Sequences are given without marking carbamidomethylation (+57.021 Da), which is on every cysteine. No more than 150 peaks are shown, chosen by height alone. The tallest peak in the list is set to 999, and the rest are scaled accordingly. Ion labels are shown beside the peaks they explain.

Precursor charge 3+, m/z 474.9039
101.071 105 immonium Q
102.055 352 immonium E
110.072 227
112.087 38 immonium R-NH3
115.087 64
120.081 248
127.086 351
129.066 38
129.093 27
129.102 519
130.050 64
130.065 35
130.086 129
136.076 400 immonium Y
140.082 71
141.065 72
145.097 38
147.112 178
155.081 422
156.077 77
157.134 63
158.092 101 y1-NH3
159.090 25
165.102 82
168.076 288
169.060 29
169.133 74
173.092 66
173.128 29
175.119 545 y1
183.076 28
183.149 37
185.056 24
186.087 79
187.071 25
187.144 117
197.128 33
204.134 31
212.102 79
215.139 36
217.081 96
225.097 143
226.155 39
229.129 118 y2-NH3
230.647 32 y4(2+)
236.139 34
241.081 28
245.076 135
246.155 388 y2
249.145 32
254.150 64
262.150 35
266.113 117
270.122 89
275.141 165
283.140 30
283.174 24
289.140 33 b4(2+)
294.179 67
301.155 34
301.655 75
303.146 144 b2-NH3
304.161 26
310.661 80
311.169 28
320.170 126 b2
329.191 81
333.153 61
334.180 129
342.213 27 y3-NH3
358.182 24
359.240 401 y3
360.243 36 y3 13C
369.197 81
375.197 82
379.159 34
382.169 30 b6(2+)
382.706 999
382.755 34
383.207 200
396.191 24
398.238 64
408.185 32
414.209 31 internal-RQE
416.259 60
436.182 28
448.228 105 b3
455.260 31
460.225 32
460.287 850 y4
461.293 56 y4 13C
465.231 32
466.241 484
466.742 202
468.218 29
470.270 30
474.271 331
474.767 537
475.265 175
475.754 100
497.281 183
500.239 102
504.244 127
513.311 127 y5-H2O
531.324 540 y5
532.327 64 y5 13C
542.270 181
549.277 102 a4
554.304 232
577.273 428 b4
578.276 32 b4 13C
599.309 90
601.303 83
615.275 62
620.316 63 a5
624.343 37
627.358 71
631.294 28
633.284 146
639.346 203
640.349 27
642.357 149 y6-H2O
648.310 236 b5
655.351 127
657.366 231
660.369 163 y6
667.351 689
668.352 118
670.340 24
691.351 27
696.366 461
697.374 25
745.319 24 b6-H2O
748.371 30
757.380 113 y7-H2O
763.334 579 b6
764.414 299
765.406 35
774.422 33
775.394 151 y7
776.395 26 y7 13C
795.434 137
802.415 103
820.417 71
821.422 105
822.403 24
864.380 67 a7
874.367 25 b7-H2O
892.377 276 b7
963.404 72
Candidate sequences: {"YRQEADEATLAR": "99%"}
Elemental formula: C59H95N19O22
Calculated monoisotopic mass: 1421.6899 Da
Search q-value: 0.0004
Cleavage: one end was not made by the enzyme
Stretches of unproven order: Y1-R2

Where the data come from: The sample material stems from Homo sapiens. Frozen tumor tissue digested with trypsin; label-free nanoLC-MS/MS on Ultimate 3000 RSLC with EASY-Spray C18 50 cm column coupled to Q Exactive Plus, data-dependent top-15 HCD acquisition. Recorded for this sample: material: tumor tissue; clinical group: adamantinomatous craniopharyngioma. Enzyme: trypsin. Instrument: Q Exactive Plus; fragmentation: HCD.